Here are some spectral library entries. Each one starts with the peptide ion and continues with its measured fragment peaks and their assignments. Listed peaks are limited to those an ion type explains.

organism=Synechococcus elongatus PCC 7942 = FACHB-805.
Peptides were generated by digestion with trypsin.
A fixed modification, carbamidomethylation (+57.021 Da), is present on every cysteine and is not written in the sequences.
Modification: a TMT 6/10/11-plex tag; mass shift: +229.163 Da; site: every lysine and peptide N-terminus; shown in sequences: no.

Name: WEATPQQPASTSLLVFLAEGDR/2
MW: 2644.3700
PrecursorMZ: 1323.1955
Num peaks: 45
112.087 5 imm R-NH3
120.081 5 imm F
158.093 7 y1-NH3
175.119 52 y1
226.119 17 PQ internal
230.171 95 tag ion
347.168 27 y3
354.178 16 PQQ internal
388.255 19 a1
416.250 31 b1
476.210 8 y4
517.298 19 a2
545.293 82 b2
547.248 12 y5
557.293 5 PASTSL internal
588.335 14 a3
616.330 83 b3
660.331 8 y6
689.382 27 a4
699.367 10 b4-H2O
717.377 100 b4
807.399 13 y7
906.469 11 y8
914.495 6 a6
942.489 15 b6
1019.555 9 y9
1042.552 7 a7
1070.548 27 b7
1132.636 5 y10
1219.672 7 y11
1320.715 6 y12
1407.748 7 y13
1408.757 7 y13 isotope
1478.781 5 y14
1575.840 52 y15
1576.842 63 y15 isotope
1686.881 6 y16-NH3
1687.875 8 y16-NH3 isotope
1703.901 7 y16
1929.013 58 y18
1930.015 94 y18 isotope
2030.052 5 y19
2031.059 11 y19 isotope
2101.103 9 y20
2102.105 19 y20 isotope
Estimated confidence: 0.99

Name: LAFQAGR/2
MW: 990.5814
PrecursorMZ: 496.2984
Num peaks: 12
112.087 4 imm R-NH3
120.081 17 imm F
158.093 13 y1-NH3
175.119 26 y1
215.114 3 y2-NH3
230.171 100 tag ion
315.260 8 a1
343.255 8 b1
414.291 19 b2
561.360 16 b3
649.342 11 y6
689.419 9 b4
Estimated confidence: 0.99

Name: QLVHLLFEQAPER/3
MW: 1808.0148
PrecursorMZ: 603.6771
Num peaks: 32
110.072 100 imm H
112.087 2 imm R-NH3
120.081 9 imm F
158.092 2 y1-NH3
175.119 16 y1
223.156 3 HL-CO internal
227.103 6 PE internal
230.171 17 tag ion
249.123 5 FE-CO internal
251.150 3 HL internal
277.118 2 FE internal
354.224 52 b4^2+
358.229 21 b1
384.188 18 y3-NH3
401.215 9 y3
405.177 3 FEQ internal
410.766 14 b5^2+
443.318 5 a2
455.226 4 y4-NH3
467.308 4 b6^2+
471.313 44 b2
472.252 6 y4
542.387 6 a3
570.382 79 b3
583.283 3 y5-NH3
600.310 12 y5
679.445 3 a4
707.440 17 b4
729.353 13 y6
876.422 26 y7
989.505 24 y8
1102.591 8 y9
Estimated confidence: 0.99